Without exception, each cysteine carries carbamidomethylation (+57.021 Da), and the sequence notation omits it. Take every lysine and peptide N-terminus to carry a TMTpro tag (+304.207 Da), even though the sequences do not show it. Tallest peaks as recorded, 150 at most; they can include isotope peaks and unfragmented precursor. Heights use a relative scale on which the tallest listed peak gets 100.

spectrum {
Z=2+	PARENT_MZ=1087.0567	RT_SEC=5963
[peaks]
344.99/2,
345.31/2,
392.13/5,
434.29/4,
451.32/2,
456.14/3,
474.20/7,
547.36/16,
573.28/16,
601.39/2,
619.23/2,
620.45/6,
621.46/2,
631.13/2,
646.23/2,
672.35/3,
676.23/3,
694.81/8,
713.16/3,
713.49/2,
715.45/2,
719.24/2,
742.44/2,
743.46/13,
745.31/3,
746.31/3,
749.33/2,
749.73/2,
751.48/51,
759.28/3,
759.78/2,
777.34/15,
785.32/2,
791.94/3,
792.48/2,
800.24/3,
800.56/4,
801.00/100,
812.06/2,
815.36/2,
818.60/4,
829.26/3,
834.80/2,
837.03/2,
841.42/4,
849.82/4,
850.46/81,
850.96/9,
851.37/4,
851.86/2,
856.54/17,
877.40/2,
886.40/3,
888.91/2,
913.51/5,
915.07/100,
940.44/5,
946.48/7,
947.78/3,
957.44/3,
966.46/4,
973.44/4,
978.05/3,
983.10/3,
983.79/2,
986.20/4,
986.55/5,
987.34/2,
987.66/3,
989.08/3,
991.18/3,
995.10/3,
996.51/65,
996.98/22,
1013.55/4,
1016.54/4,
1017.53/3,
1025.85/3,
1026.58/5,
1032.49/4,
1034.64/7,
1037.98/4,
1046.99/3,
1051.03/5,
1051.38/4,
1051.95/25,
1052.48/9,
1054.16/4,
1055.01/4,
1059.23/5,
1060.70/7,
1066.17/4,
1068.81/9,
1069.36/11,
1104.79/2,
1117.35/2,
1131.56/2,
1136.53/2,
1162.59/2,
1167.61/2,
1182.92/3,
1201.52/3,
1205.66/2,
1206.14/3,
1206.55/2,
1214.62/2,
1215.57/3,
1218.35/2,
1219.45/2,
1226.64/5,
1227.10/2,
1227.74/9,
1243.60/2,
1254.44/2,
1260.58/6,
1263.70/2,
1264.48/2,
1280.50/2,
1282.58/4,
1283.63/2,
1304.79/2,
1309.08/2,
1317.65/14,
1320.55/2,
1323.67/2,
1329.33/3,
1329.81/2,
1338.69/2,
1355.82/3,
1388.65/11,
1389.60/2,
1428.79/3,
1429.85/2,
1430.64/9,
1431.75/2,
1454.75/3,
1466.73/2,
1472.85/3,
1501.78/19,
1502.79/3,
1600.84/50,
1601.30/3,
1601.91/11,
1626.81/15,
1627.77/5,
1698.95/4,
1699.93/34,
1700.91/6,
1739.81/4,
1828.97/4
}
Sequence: EIPVICDEQLVVEYY [near certain]
Modified residues: only the fixed ones
Formula: C93[13C]7H154N18[15N]2O31S
Calculated mass: 2172.0985 Da
Explained intensity: 25%
Backbone bonds with an ion: 12 of 14
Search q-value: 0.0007
Protein match: Small ribosomal subunit protein uS4 (rpsD, A0A291Q476)
Position in protein: 188-202
Species: Streptomyces formicae
Measured neutral mass: 2172.099 Da
Peptide ends: one end was not made by the enzyme
Residues whose order the peaks leave open: P3-V4
Peak annotations: 474.20 (y3 +EYY), 573.28 (y4 +V), 672.35 (y5 +V), 785.32 (y6 +L), 913.51 (y7 +Q), 1317.65 (y10 +CDE), 1430.64 (y11 +I), 1626.81 (y13 +PV), 1739.81 (y14 +I), 434.29 (b1 +E), 547.36 (b2 +I), 743.46 (b4 +PV), 856.54 (b5 +I), 1016.54 (b6 +C), 1131.56 (b7 +D), 1260.58 (b8 +E), 1388.65 (b9 +Q), 1501.78 (b10 +L), 1600.84 (b11 +V), 1699.93 (b12 +V), 1828.97 (b13 +E), 456.14 (y3-H2O), 1017.53 (b6 13C), 1389.60 (b9 13C), 1431.75 (y11 13C), 1502.79 (b10 13C), 1627.77 (y13 13C), 1700.91 (b12 13C)

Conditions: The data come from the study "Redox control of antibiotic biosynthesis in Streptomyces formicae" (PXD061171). The analysed material came from Streptomyces formicae. Recorded for this sample: material: whole-cell biomass; medium: SFM agar; time: 5 days growth. The peptides come from proteins digested with trypsin. Instrument = Orbitrap Eclipse; fragmentation = CID. Fragment m/z values are accurate only to about 0.5.